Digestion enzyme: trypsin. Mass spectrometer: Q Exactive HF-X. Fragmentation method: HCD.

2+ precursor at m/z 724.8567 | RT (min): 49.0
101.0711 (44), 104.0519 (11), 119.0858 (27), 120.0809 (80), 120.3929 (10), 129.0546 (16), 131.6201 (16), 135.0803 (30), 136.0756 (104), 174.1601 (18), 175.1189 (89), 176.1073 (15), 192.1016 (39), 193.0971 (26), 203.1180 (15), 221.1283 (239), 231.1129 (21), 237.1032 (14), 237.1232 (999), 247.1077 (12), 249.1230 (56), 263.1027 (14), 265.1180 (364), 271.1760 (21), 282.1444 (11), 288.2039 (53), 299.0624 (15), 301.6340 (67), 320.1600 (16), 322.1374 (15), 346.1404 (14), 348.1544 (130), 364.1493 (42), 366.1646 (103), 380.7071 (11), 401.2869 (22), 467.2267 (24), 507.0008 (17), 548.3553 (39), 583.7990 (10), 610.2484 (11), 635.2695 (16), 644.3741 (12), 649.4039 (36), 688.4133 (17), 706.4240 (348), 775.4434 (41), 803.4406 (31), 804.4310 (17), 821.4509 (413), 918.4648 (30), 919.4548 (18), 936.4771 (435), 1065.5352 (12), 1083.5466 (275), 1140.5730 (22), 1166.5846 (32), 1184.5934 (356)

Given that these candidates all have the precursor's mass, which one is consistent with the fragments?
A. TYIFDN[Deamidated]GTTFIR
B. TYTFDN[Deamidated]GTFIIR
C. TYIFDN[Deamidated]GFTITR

Answer: B (TYTFDN[Deamidated]GTFIIR). Ion types: b and y; matched: 4 for A, 12 for B and 3 for C.

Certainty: 99%
Assigned peaks:
a2+: 237.1232
y8+: 936.4771
y7+: 821.4509
b2+: 265.1180
y10+: 1184.5934
y6+: 706.4240
y9+: 1083.5466
int(TF-CO): 221.1283
b3-H2O+: 348.1544
imm Y: 136.0756
b3+: 366.1646
y1+: 175.1189
imm F: 120.0809
int(TF): 249.1230
y2+: 288.2039
int(TFD): 364.1493
y4+: 548.3553
y5+: 649.4039
y10-H2O+: 1166.5846
y7-H2O+: 803.4406
y8-H2O+: 918.4648
y3+: 401.2869
int(TF-H2O): 231.1129
y2-NH3+: 271.1760
y8-NH3+: 919.4548
y7-NH3+: 804.4310
y6-H2O+: 688.4133
int(FD): 263.1027
int(TFD-H2O): 346.1404
y9-H2O+: 1065.5352
b2-H2O+: 247.1077
b5-H2O+: 610.2484
y10-H2O++: 583.7990